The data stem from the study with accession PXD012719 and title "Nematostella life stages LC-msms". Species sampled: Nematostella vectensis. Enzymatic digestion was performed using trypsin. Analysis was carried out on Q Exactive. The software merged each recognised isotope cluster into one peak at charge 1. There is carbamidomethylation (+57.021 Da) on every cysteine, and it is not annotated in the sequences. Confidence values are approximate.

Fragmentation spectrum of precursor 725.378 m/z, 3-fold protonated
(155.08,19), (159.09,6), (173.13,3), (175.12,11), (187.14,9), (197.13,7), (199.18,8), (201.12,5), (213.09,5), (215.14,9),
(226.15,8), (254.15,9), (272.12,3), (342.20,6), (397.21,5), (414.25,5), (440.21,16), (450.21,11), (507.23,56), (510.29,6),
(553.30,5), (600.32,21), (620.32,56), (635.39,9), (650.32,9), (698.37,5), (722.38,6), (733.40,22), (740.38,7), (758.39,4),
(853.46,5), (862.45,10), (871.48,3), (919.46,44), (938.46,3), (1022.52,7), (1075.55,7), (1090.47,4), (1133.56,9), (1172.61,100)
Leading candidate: LTESVDLLMPGVGEIIGGSMR - 99%
Elemental formula: C93H160N24O31S2; Share of listed intensity explained: 76%; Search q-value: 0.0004
Fragment annotation: 175.12 y_1, 450.21 y_4, 507.23 y_5, 620.32 y_6, 733.40 y_7, 862.45 y_8, 919.46 y_9, 1075.55 y_11, 1172.61 y_12, 215.14 b_2, 758.39 b_7, 871.48 b_8, 197.13 b_2-H2O, 740.38 b_7-H2O, 853.46 b_8-H2O, 187.14 a_2, 155.08 int(PG), 254.15 int(PGV), 342.20 int(DLL), 440.21 int(PGVGE), 553.30 int(PGVGEI)